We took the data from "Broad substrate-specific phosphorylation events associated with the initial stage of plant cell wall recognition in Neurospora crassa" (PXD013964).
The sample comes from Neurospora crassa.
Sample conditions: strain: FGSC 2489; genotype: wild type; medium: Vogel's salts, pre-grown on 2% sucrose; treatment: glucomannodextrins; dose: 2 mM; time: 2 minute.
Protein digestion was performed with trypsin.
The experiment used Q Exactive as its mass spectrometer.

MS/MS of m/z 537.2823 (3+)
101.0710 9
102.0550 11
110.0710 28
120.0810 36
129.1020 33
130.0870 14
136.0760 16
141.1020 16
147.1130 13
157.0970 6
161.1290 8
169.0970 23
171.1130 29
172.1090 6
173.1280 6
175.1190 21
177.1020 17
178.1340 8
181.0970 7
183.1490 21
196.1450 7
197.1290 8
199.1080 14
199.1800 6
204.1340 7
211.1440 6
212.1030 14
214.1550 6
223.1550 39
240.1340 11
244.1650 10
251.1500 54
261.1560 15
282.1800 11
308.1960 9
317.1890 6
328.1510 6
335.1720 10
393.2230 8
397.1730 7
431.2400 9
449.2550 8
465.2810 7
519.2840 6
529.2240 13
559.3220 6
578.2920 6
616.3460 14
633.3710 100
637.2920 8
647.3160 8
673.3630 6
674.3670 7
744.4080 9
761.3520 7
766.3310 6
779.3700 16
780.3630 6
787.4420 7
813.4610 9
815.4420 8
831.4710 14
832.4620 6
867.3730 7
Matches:
1. HLPTESNPTPALYR[Methyl], 30%
Interpreted peaks: 102.06 = imm E, 110.07 = imm H, 136.08 = imm Y, 141.10 = internal PA-CO, 169.10 = internal PA, 171.11 = internal PT-CO, 172.11 = y1-NH3, 181.10 = internal PT-H2O, 183.15 = internal LP-CO, 199.11 = internal PT, 211.14 = internal LP, 212.10 = internal NP, 223.16 = a2, 251.15 = b2, 282.18 = internal PAL, 317.19 = y5++, 328.15 = internal PTE, 335.17 = y2-NH3, 431.24 = b4-H2O, 449.26 = b4, 465.28 = y3, 529.22 = internal PTESN, 578.29 = b5, 616.35 = y5-NH3, 633.37 = y5, 647.32 = b6-H2O, 761.35 = b7-H2O, 779.37 = b7, 813.46 = y7-H2O, 831.47 = y7